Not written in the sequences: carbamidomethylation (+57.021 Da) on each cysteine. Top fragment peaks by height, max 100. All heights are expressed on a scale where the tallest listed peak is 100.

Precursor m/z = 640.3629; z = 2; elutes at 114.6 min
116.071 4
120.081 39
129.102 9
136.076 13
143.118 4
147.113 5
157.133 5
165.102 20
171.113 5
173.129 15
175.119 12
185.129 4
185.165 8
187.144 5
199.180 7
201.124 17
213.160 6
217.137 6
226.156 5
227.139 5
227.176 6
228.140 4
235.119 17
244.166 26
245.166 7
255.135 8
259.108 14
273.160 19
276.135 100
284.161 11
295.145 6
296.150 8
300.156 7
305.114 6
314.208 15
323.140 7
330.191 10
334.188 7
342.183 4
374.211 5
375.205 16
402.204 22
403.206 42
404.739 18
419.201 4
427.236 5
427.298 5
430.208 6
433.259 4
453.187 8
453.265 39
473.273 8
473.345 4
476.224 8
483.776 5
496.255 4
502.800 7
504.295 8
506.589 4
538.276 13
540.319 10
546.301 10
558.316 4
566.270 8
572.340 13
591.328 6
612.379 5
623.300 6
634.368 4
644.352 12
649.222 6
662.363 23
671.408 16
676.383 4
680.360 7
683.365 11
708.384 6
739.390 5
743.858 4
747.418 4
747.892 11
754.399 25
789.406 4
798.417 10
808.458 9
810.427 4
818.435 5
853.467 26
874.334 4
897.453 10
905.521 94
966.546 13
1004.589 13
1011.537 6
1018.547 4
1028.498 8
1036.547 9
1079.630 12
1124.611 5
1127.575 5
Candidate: FQVPHVVASAPK
Reliability: 99%
Precursor error: +2.2 ppm
Cleavages seen: 8 of 11
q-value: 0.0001
From protein: Probable conserved ATP-binding protein ABC transporter (Rv3197, O53343)
Organism: Mycobacterium tuberculosis
Fragment annotation: 147.113 = y1, 244.166 = y2, 473.273 = y5, 572.340 = y6, 671.408 = y7, 404.739 = y8^2, 905.521 = y9, 453.265 = y9^2, 1004.589 = y10, 502.800 = y10^2, 276.135 = b2, 375.205 = b3, 708.384 = b6, 129.102 = y1-H2O, 226.156 = y2-H2O, 227.139 = y2-NH3, 558.316 = y11-NH3^2, 259.108 = b2-NH3, 1018.547 = b10-H2O, 334.188 = int. VPH, 433.259 = int. VPHV, 504.295 = int. PHVVA, 591.328 = int. PHVVAS, 120.081 = imm(F)
Apparently also in the isolation window: TVLIVAHGNSLR [z=2] - 175.119 = y1, 201.124 = b2, 314.208 = b3, 546.301 = y5, 754.399 = y7, 853.467 = y8, 966.546 = y9, 1079.630 = y10

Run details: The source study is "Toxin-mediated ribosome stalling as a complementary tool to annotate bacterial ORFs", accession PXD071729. Sample: Mycobacterium tuberculosis H37Rv. Proteolysis: trypsin. The peptides were measured on Orbitrap Eclipse.